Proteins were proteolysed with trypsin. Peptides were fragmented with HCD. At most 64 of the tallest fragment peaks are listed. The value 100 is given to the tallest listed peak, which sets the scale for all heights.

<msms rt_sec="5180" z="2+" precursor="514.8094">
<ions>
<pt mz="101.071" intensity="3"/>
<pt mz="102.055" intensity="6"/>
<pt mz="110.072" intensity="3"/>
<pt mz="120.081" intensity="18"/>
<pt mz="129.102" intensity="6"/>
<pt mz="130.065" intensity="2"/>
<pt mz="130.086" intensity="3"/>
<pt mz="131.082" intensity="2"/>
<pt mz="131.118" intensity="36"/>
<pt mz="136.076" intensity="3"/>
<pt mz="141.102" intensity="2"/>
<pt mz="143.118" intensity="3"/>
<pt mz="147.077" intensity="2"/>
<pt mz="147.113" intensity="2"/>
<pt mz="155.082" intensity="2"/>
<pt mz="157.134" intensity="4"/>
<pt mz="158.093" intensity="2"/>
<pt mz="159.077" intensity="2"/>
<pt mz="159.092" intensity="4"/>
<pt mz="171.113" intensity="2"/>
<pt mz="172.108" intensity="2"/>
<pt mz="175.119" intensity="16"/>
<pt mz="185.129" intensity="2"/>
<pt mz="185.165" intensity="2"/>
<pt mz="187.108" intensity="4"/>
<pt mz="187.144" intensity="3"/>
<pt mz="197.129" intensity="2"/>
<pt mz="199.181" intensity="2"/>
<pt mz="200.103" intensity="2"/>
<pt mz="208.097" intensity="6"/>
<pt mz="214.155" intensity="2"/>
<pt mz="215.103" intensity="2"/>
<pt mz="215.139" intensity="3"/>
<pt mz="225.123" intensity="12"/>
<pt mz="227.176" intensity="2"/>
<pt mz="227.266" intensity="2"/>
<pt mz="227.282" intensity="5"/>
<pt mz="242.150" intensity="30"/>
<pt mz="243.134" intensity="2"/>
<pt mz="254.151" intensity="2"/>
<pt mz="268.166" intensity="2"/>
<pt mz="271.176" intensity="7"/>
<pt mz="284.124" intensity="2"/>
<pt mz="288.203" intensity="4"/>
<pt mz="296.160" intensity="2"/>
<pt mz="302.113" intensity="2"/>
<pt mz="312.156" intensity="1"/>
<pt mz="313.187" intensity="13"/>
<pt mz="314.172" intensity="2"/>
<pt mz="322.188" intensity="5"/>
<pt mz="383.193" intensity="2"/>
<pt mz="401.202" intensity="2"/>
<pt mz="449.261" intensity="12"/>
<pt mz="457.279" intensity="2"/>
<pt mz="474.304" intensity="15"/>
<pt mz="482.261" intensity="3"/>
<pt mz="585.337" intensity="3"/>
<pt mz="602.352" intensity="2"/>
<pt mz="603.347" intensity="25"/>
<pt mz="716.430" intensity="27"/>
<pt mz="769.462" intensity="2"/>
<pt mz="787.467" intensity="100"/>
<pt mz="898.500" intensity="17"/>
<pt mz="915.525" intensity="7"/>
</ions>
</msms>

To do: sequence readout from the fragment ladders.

At charge 2+, a precursor m/z of 514.8094 gives a neutral mass of 1027.604 Da.

We read the y series from the C-terminus, starting from water plus a proton (19.018):
y1 175.119: +156.101 = R
y2 288.203: +113.084 = L/I
y4 474.304: +186.101 = possibly S + V (order not shown)
y5 603.347: +129.043 = E
y6 716.430: +113.083 = L/I
y7 787.467: +71.037 = A
y8 915.525: +128.058 = Q
From the last y ion to the intact peptide (MH+): 113.09 = L/I

Series: b; read from: N-terminus; start: a proton (1.007):
b2 242.150: +241.143 = possibly L/I + Q (order not shown)
b3 313.187: +71.037 = A

The steps fix LQALE{186.101}LR, where a mass stands for residues that they leave open. L = Leu or Ile.

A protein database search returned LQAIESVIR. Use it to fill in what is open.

The gap of 186.101 is SV, calculated 186.100.
Its calculated mass is 1027.603 Da, and the precursor gives 1027.604.

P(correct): 99%
Assignments:
  175.119 y1
  288.203 y2
  474.304 y4
  603.347 y5
  716.430 y6
  787.467 y7
  915.525 y8
  242.150 b2
  313.187 b3
  158.093 y1-17
  271.176 y2-17
  457.279 y4-17
  585.337 y5-18
  769.462 y7-18
  898.500 y8-17
  449.261 y8-18(2+)
  225.123 b2-17
  296.160 b3-17
  214.155 a2
  157.134 internal AI-28
  172.108 internal QA-28
  185.129 internal AI
  187.108 internal SV
  200.103 internal QA
  215.139 internal IE-28
  243.134 internal IE
  314.172 internal AIE
  401.202 internal AIES
  101.071 imm. Q
  102.055 imm. E